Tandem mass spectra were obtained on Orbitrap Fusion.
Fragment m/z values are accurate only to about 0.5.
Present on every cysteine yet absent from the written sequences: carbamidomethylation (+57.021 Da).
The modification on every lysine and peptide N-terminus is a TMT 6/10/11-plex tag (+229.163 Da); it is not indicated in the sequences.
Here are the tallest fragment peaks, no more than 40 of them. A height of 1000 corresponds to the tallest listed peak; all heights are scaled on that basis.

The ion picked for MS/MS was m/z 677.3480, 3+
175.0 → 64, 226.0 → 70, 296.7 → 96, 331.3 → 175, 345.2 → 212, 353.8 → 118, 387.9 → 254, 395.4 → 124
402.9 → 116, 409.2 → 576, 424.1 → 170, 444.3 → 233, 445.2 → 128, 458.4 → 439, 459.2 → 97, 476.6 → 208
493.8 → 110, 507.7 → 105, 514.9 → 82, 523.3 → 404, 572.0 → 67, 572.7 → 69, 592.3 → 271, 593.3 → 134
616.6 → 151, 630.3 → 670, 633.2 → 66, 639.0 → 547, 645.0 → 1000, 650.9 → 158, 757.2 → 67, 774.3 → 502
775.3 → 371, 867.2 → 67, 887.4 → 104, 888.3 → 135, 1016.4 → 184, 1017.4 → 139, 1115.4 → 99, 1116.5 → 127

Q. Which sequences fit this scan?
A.
#1 GHVS[Phospho]PQVELPPYLER | 99%

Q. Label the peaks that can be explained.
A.
| m/z | ion |
|---|---|
| 175.0 | y1 |
| 296.7 | b4-H3PO4++ |
| 345.2 | b5-H3PO4++ |
| 387.9 | y6++ |
| 409.2 | b6-H3PO4++ |
| 424.1 | b2 |
| 444.3 | y7++ |
| 458.4 | b6++ |
| 507.7 | b7++ |
| 523.3 | b3 or b8-H3PO4++ |
| 572.7 | b8++ |
| 592.3 | b4-H3PO4 |
| 593.3 | b4-H3PO4 iso1 |
| 645.0 | parent-H3PO4+++ |
| 757.2 | y6-NH3 |
| 774.3 | y6 |
| 887.4 | y7 |
| 1016.4 | y8 |
| 1017.4 | y8 iso1 |
| 1115.4 | y9 |